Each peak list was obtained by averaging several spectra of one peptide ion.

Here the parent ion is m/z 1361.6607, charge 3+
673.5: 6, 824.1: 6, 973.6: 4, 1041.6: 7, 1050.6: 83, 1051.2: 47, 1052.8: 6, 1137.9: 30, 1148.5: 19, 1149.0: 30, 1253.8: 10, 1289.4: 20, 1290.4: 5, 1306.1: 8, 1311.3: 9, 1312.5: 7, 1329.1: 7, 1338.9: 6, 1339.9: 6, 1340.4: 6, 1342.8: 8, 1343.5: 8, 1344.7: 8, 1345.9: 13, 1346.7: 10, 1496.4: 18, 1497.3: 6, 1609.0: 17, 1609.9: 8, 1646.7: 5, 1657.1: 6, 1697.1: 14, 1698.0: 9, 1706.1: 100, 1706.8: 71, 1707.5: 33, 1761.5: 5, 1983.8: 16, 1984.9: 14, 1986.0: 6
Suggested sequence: ETNEAQPPGPAPSDDAPLPVPGPSDVSDGSVEKVEVELTR
Reliability: highly likely, 90%
Molecular formula: C174H276N46O67
Calculated monoisotopic mass: 4081.9604 Da
Taxon: Rattus norvegicus
Peak labels:
y8	973.6
y12	1345.9
y15++	824.1
y20++	1050.6
y22++	1149.0
y24++	1253.8
y25++	1289.4
y29++	1496.4
y32++	1609.0
y34++	1706.1
y34+++	1137.9
b20	1983.8
y34-H2O++	1697.1
b20 isotope	1984.9

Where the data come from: The specimen is from Rattus norvegicus. Fragmented by CID. Expect fragment mass errors of up to 0.5 m/z.